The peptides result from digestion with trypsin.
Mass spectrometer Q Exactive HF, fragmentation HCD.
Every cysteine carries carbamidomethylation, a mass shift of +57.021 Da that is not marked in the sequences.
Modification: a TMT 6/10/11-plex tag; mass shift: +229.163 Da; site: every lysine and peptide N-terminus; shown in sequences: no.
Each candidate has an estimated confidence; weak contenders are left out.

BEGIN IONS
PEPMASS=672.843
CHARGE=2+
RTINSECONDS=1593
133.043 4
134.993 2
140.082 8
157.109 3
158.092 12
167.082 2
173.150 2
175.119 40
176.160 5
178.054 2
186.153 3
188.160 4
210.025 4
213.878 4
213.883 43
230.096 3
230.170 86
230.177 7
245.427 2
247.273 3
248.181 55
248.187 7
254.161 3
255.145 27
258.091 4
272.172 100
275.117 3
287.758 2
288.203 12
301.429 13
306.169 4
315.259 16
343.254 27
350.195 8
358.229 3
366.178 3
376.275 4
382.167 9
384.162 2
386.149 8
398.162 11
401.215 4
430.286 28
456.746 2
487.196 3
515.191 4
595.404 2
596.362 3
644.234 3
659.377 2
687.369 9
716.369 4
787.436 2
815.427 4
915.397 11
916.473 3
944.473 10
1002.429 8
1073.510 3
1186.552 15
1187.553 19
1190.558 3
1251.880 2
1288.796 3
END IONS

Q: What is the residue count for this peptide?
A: Length: 9 residues.

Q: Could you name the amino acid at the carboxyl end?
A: The residue is arginine (R).

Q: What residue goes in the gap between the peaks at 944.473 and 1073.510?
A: The gap equals 129.037 and corresponds to glutamate (E), which has a residue mass of 129.043.

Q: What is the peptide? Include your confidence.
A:
1. LSPCQEEPR	99%

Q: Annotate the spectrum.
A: 133.043: immonium C(cam) | 157.109: y1-H2O | 158.092: y1-NH3 | 175.119: y1 | 230.096: internal PC-CO | 230.170: intact tag | 254.161: y2-H2O | 255.145: y2-NH3 | 258.091: internal PC | 272.172: y2 | 315.259: a1 | 343.254: b1 | 386.149: internal PCQ | 401.215: y3 | 430.286: b2 | 515.191: internal PCQE | 644.234: internal PCQEE | 659.377: a4 | 687.369: b4 | 787.436: a5 | 815.427: b5 | 915.397: y7 | 916.473: a6 | 944.473: b6 | 1002.429: y8 | 1073.510: b7

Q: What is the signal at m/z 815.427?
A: m/z 815.427 represents b5, namely the first 5 residues (LSPCQ), charge 1+.

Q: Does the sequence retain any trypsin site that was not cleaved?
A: Zero missed sites.